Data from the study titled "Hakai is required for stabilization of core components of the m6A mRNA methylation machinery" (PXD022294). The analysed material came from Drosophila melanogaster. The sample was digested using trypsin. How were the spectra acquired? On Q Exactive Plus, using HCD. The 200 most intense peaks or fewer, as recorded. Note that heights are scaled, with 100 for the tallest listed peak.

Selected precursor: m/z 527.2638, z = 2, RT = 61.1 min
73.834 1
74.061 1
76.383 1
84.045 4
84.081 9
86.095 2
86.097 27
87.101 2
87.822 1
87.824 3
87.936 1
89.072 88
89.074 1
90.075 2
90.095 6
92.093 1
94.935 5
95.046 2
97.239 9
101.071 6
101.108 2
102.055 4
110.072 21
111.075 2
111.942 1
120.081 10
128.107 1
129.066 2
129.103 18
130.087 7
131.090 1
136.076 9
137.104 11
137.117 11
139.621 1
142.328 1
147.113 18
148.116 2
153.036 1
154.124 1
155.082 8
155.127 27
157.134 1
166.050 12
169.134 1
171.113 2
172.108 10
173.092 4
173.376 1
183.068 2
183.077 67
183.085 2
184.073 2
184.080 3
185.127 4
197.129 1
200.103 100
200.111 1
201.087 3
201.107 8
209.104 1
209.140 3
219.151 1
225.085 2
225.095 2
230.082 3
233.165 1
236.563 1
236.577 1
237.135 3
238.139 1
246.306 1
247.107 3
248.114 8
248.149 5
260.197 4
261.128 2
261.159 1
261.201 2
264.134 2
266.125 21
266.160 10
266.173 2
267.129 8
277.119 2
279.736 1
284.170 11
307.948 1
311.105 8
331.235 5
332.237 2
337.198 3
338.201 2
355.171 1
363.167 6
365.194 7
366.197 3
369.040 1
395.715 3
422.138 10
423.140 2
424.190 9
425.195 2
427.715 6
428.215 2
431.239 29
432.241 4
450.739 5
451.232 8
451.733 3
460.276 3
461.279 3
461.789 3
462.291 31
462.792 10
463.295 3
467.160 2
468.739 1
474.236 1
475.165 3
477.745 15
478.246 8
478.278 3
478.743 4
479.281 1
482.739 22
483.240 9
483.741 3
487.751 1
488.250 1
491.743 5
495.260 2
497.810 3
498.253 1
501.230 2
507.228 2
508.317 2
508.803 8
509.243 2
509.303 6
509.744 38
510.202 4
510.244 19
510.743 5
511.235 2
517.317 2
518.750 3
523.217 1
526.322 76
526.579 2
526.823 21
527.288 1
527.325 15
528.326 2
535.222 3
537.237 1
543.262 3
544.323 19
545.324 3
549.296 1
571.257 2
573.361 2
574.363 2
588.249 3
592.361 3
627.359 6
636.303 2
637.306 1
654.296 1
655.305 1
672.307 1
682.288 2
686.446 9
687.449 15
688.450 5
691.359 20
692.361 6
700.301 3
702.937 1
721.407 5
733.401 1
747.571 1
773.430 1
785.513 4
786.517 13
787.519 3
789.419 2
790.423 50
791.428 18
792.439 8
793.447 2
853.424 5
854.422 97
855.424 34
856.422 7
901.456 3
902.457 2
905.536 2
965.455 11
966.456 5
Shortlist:
1. AQYM(+15.99)IFEK(+8.01) | 0.99
Mods: oxidation on M4 and a heavy SILAC label on K8; Chemical formula: C42[13C]6H72N8[15N]2O14S; Theoretical neutral mass: 1052.5092 Da; Precursor error: +3.6 ppm; Cleavages seen: 7 of 7; Protein: IGF-II mRNA-binding protein, isoform L (Imp, M9NF14); Species: Drosophila melanogaster; Precursor neutral mass: 1052.513 Da
Marked peaks:
| m/z | ion |
|---|---|
| 200.103 | b2 |
| 854.422 | y6 |
| 183.077 | b2-NH3 |
| 790.423 | y6-CH4SO |
| 855.424 | y6 M+1 |
| 431.239 | y3 |
| 86.097 | imm. L/I |
| 155.127 | y1 |
| 482.739 | y7-H2O²⁺ |
| 691.359 | y5 |
| 544.323 | y4 |
| 791.428 | y6-CH4SO M+1 |
| 137.117 | y1-H2O |
| 284.170 | y2 |
| 965.455 | y7-NH3 |
| 266.160 | y2-H2O |
| 120.081 | imm. F |
| 172.108 | a2 |
| 483.240 | y7-H2O²⁺ M+1 |
| 424.190 | internal-YM(+15.99)I |
| 136.076 | imm. Y |
| 201.107 | b2 M+1 |
| 311.105 | internal-YM(+15.99) |
| 856.422 | y6 M+2 |
| 363.167 | b3 |
| 692.361 | y5 M+1 |
| 101.071 | imm. Q |
| 427.715 | y6²⁺ |
| 627.359 | y5-CH4SO |
| 966.456 | y7-NH3 M+1 |
| 491.743 | y7²⁺ |
| 84.045 | imm. E-H2O |
| 102.055 | imm. E |
| 432.241 | y3 M+1 |
| 510.202 | b4 |
| 545.324 | y4 M+1 |
| 184.080 | b2-NH3 M+1 |
| 483.741 | y7-H2O²⁺ M+2 |
| 395.715 | y6-CH4SO²⁺ |
| 518.750 | precursor-NH3²⁺ |
| 495.260 | precursor-CH4SO²⁺ |
| 571.257 | internal-YM(+15.99)IF |
| 87.101 | imm. L/I M+1 |
| 277.119 | internal-FE |
| 261.128 | internal-M(+15.99)I |
| 425.195 | internal-YM(+15.99)I M+1 |
| 428.215 | y6²⁺ M+1 |
| 537.237 | internal-M(+15.99)IFE |
| 261.159 | internal-IF |
| 233.165 | internal-IF-CO |